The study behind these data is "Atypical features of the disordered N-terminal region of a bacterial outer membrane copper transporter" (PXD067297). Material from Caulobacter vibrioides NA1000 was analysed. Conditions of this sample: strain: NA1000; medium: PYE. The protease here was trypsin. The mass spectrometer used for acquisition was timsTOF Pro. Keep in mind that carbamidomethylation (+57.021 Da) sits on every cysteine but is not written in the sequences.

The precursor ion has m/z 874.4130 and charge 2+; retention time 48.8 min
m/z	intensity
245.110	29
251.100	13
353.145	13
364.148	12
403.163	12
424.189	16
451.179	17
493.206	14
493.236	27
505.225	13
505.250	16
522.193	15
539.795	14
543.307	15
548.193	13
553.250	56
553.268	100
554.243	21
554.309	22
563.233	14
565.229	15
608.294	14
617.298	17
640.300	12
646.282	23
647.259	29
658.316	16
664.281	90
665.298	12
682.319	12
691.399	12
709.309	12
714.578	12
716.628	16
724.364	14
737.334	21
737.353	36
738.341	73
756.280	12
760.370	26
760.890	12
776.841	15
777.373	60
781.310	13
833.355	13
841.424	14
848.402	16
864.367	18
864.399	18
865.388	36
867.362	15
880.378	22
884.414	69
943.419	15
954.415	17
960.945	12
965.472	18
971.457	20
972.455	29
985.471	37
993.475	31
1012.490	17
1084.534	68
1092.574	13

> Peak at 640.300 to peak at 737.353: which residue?
Gap 97.053: proline (P), residue mass 97.053.

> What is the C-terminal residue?
Glutamate, i.e. E.

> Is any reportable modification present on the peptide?
Nope.

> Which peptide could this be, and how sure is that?
DYATNVLSFPSPPNPE - confident, 99%

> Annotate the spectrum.
245.110	y2
553.268	y5
640.300	y6
737.353	y7
884.414	y8
971.457	y9
1084.534	y10
451.179	b4
565.229	b5
664.281	b6
777.373	b7
864.399	b8
954.415	y9-NH3
548.193	b5-NH3
646.282	b6-H2O
647.259	b6-NH3
993.475	b9-H2O
251.100	a2

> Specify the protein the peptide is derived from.
Endoribonuclease YbeY (ybeY, B8GX09), residues 65 to 80.